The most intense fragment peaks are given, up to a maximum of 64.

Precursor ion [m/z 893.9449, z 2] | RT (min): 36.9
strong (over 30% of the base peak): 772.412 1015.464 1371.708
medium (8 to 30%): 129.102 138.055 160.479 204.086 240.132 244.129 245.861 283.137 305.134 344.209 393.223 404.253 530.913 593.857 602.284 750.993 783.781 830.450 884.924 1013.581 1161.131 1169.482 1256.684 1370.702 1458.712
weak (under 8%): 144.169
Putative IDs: {"GDGVSDKDLQPGVDKEK": 0.90}
Formula: C74H123N21O30 | Theoretical neutral mass: 1785.8745 Da | Precursor mass error: +0.4 ppm | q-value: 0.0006 | Protein match: Mitochondrial proton/calcium exchanger protein (MEDL_37658, A0A8S3T1Q3) | Location: 126-142 | Organism: Mytilus edulis | Precursor neutral mass: 1785.875 Da
Identified fragments: {"772.412": "y7", "1015.464": "b10", "1371.708": "y12", "129.102": "y1-H2O", "1256.684": "y11", "884.924": "parent-H2O²⁺", "283.137": "int(QPG)", "1013.581": "y9", "404.253": "y3", "244.129": "int(DK)"}

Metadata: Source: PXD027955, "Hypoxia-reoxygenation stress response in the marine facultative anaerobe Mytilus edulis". Sample organism: Mytilus edulis. Conditions of this sample: material: digestive gland mitochondria; extract: phosphoprotein enrichment; treatment: hypoxia-reoxygenation (10 min anoxia, 15 min reoxygenation). Cleavage enzyme: trypsin. Acquired on Q Exactive.